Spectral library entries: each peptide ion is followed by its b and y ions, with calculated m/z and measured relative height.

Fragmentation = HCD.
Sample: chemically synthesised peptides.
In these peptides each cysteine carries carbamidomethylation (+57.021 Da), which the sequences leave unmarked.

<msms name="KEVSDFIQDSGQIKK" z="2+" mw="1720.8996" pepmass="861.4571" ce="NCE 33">
<mz_array>147.113 258.145 275.208 357.213 388.292 444.245 516.350 559.272 573.372 575.275 660.404 683.354 706.341 732.888 775.431 788.404 797.410 819.425 903.489 947.483 1016.573 1062.510 1149.542 1163.642 1278.669 1334.622 1365.701 1447.706 1464.769 1593.812</mz_array>
<intensity_array>29 41 100 61 28 17 7 53 21 5 89 7 40 15 43 6 25 44 56 13 43 24 5 36 16 21 37 10 18 5</intensity_array>
<assignment>"y1+" "b2+" "y2+" "b3+" "y3+" "b4+" "y4+" "b5+" "y5+" "b10++" "y6+" "y12++" "b6+" "y13++" "y7+" "b14++" "y14++" "b7+" "y8+" "b8+" "y9+" "b9+" "b10+" "y10+" "y11+" "b12+" "y12+" "b13+" "y13+" "y14+"</assignment>
</msms>

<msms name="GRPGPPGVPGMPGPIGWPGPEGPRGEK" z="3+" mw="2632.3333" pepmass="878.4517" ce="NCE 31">
<mz_array>147.113 214.130 333.177 359.703 408.230 435.227 436.741 463.738 502.261 512.265 550.787 579.298 586.331 605.304 619.331 627.824 633.815 643.352 684.366 712.877 718.399 738.883 767.394 772.395 805.917 815.920 854.443 869.448 872.474 881.441 926.469 958.478 1003.514 1023.522 1024.512 1157.588 1209.601 1210.613 1266.623 1367.725 1379.707 1424.747 1476.759 1533.781 1610.826 1630.834</mz_array>
<intensity_array>4 4 1 2 1 6 4 3 4 50 2 5 2 6 2 5 4 12 6 13 20 7 2 1 12 31 3 9 11 1 13 6 52 100 47 13 6 6 16 3 2 8 3 2 6 3</intensity_array>
<assignment>"y1+" "b2+" "y3+" "b8++" "b9++" "y8++" "b10++" "y9++" "b11++" "y10++" "b12++" "b13++" "y5+" "y11++" "b7+" "b14++" "y12++" "y6+" "b15++" "b16++" "b8+" "y14++" "y15++" "y7+" "b17++" "y16++" "b18++" "y8+" "b10+" "y17++" "y9+" "y19++" "b11+" "y10+" "b22++" "b13+" "y11+" "y25++" "y12+" "b15+" "y13+" "b16+" "y14+" "y15+" "b17+" "y16+"</assignment>
</msms>

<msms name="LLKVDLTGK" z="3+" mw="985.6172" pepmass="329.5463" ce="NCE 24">
<mz_array>147.113 153.095 204.134 209.637 227.175 227.673 267.150 285.186 305.182 316.684 341.729 355.270 380.732 392.252 418.266 420.763 437.274 454.339 533.293 569.366 632.361 682.450 760.456</mz_array>
<intensity_array>9 3 19 1 5 1 1 6 33 1 1 1 70 1 14 1 100 2 16 9 57 2 7</intensity_array>
<assignment>"y1+" "y3++" "y2+" "y4++" "b2+" "b4++" "y5++" "b5++" "y3+" "y6++" "b6++" "b3+" "y7++" "b7++" "y4+" "b8++" "y8++" "b4+" "y5+" "b5+" "y6+" "b6+" "y7+"</assignment>
</msms>

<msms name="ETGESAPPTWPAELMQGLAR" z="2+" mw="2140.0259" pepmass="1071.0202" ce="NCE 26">
<mz_array>175.119 246.156 288.119 417.162 575.231 783.909 788.445 819.427 870.384 917.487 955.975 1056.463 1085.577 1224.553 1469.757 1566.810</mz_array>
<intensity_array>1 1 2 1 5 100 1 4 1 1 1 6 24 2 7 26</intensity_array>
<assignment>"y1+" "y2+" "b3+" "b4+" "b6+" "y14++" "y7+" "y15++" "b9+" "y8+" "y18++" "b10+" "y10+" "b12+" "y13+" "y14+"</assignment>
</msms>

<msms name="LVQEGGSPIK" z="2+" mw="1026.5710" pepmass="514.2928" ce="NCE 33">
<mz_array>147.113 213.160 260.197 341.218 357.250 408.217 444.282 457.751 470.261 501.303 558.325 671.336 687.367 815.426 914.494</mz_array>
<intensity_array>33 43 5 15 42 13 10 6 3 10 78 2 72 100 18</intensity_array>
<assignment>"y1+" "b2+" "y2+" "b3+" "y3+" "y8++" "y4+" "y9++" "b4+" "y5+" "y6+" "b7+" "y7+" "y8+" "y9+"</assignment>
</msms>

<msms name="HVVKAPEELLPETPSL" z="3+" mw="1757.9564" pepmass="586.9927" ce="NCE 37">
<mz_array>110.071 132.102 219.134 237.135 316.187 316.698 336.203 381.219 417.234 445.740 464.298 502.282 535.335 558.824 607.351 643.330 671.872 761.430 890.473 1003.557 1116.641</mz_array>
<intensity_array>30 11 33 53 100 1 16 4 7 13 6 46 20 29 1 1 3 5 8 17 36</intensity_array>
<assignment>"immonium H" "y1+" "y2+" "b2+" "y3+" "b6++" "b3+" "b7++" "y4+" "b8++" "b4+" "b9++" "b5+" "b10++" "b11++" "y6+" "b12++" "b7+" "b8+" "b9+" "b10+"</assignment>
</msms>

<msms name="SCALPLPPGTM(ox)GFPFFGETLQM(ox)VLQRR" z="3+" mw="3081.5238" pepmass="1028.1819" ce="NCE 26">
<mz_array>175.119 248.070 319.107 432.191 529.244 642.328 739.381 747.398 1124.056 1172.583 1221.109 1277.651 1326.177 1382.719 1418.238</mz_array>
<intensity_array>3 12 100 30 15 19 3 3 4 11 64 5 60 3 2</intensity_array>
<assignment>"y1+" "b2+" "b3+" "b4+" "b5+" "b6+" "b7+" "y12++" "y19++" "y20++" "y21++" "y22++" "y23++" "y24++" "y25++"</assignment>
</msms>

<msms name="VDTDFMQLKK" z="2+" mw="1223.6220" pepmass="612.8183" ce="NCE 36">
<mz_array>147.113 215.103 275.208 316.150 324.199 388.292 397.733 431.177 455.247 505.771 516.350 563.284 578.246 647.391 709.286 794.459 837.345 909.486 1010.534 1125.561</mz_array>
<intensity_array>47 100 51 13 1 44 13 6 10 18 35 14 5 54 2 77 1 51 54 50</intensity_array>
<assignment>"y1+" "b2+" "y2+" "b3+" "y5++" "y3+" "y6++" "b4+" "y7++" "y8++" "y4+" "y9++" "b5+" "y5+" "b6+" "y6+" "b7+" "y7+" "y8+" "y9+"</assignment>
</msms>

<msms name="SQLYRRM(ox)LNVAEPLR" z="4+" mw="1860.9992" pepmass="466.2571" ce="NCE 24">
<mz_array>175.119 193.132 216.098 288.203 329.182 342.706 385.256 393.541 426.564 450.243 493.258 511.949 514.298 549.643 585.336 589.809 592.330 639.343 674.861 739.383</mz_array>
<intensity_array>19 23 6 10 2 1 100 17 7 5 5 2 47 20 17 64 6 93 60 22</intensity_array>
<assignment>"y1+" "y3++" "b2+" "y2+" "b3+" "y6++" "y3+" "b9+++" "b10+++" "b11+++" "b12+++" "y12+++" "y4+" "y13+++" "y5+" "b9++" "y14+++" "b10++" "b11++" "b12++"</assignment>
</msms>

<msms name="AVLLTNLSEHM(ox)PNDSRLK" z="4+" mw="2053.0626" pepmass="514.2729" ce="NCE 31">
<mz_array>147.113 171.113 260.197 284.197 415.230 503.330 519.588 553.270 557.277 590.965 613.316 621.798 628.660 665.314 721.856 778.878 829.402 885.944</mz_array>
<intensity_array>20 66 4 22 14 15 12 35 14 11 6 12 15 56 28 39 100 9</intensity_array>
<assignment>"y1+" "b2+" "y2+" "b3+" "y7++" "y4+" "y13+++" "y14+++" "y9++" "y15+++" "b11++" "y10++" "y16+++" "y11++" "y12++" "y13++" "y14++" "y15++"</assignment>
</msms>

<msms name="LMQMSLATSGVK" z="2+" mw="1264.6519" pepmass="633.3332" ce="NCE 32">
<mz_array>147.113 245.132 246.181 303.203 338.205 373.190 381.721 390.235 447.242 491.282 504.231 511.271 562.320 576.791 591.263 675.404 762.436 893.476 1021.535 1152.575</mz_array>
<intensity_array>16 40 3 15 1 52 1 27 1 45 4 4 74 3 2 34 100 98 67 10</intensity_array>
<assignment>"y1+" "b2+" "y2+" "y3+" "y7++" "b3+" "y8++" "y4+" "y9++" "y5+" "b4+" "y10++" "y6+" "y11++" "b5+" "y7+" "y8+" "y9+" "y10+" "y11+"</assignment>
</msms>